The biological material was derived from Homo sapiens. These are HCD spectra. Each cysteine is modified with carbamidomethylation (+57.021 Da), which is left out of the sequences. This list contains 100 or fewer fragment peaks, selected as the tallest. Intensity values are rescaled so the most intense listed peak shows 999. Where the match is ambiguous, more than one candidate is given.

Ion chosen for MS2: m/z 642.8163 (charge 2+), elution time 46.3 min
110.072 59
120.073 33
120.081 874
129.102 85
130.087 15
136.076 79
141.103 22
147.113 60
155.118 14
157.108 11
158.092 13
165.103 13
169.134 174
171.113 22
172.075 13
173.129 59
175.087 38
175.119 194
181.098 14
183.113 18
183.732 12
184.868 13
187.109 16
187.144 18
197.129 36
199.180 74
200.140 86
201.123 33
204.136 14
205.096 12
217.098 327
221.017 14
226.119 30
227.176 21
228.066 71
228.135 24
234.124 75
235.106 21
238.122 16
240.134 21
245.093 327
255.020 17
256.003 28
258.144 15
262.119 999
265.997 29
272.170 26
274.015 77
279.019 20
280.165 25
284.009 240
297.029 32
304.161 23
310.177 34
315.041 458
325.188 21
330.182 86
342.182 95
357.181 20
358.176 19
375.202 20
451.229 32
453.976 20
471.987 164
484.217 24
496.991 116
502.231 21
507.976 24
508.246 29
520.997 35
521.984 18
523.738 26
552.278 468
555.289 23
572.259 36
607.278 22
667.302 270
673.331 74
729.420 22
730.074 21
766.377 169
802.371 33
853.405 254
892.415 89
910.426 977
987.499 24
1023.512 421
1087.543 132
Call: FNIGSVDTFER
Chance of being right: 99%
Modified residues: none; Formula: C57H85N15O19; Monoisotopic mass: 1283.6146 Da; Explained intensity: 61%; Protein match: Mitochondrial inner membrane m-AAA protease component AFG3L2 (AFG3L2, Q9Y4W6); Position in protein: 214-224; Order not shown by the fragments: F1-N2
Ion assignments:
120.08	Imm-F
157.11	y1-H2O+
158.09	y1-NH3+
171.11	internal IG
175.12	y1+
187.11	internal SV
200.14	internal NI-CO
228.14	internal NI
234.12	a2+
240.13	internal IGS-H2O
245.09	b2-NH3+
258.14	internal IGS
262.12	b2+
304.16	y2+
358.18	b3-NH3+
375.20	b3+
451.23	y3+
502.23	b5-NH3+
552.28	y4+
667.30	y5+
766.38	y6+
853.41	y7+
892.42	y8-H2O+
910.43	y8+
1023.51	y9+